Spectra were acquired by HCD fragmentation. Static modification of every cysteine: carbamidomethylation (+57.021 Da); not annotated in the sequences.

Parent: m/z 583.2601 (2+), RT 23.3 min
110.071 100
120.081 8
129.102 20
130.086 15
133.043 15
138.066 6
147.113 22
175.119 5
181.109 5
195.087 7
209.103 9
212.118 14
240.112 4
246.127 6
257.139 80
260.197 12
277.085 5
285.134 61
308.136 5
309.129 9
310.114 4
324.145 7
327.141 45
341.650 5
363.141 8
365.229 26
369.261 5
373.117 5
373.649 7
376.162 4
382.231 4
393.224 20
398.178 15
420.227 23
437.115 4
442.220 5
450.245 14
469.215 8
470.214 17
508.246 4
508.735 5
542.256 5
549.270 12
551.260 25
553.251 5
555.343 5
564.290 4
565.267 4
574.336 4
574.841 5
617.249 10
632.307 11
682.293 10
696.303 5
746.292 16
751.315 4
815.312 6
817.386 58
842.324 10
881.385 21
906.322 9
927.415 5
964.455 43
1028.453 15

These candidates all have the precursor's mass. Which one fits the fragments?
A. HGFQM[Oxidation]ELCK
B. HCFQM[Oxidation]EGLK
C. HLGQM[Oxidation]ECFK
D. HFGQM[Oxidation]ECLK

(D)
The number of matched b and y ions is 11 for A, 4 for B, 2 for C and 14 for D.

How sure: 0.99
Fragment matches:
110.071	Imm-H
120.081	Imm-F
129.102	y(1)-H2O
130.086	y(1)-NH3
133.043	Imm-C(cam)
147.113	y(1)
257.139	a(2)
260.197	y(2)
277.085	internal-M[Oxidation]E
285.134	b(2)
309.129	b(5)^2
324.145	b(3)-H2O
373.649	b(6)^2
420.227	y(3)
437.115	internal-M[Oxidation]EC
442.220	a(4)
470.214	b(4)
549.270	y(4)
551.260	precursor-CH4SO^2
553.251	b(5)-CH4SO
617.249	b(5)
632.307	y(5)-CH4SO
682.293	b(6)-CH4SO
696.303	y(5)
746.292	b(6)
817.386	y(7)-CH4SO
842.324	b(7)-CH4SO
881.385	y(7)
906.322	b(7)
964.455	y(8)-CH4SO
1028.453	y(8)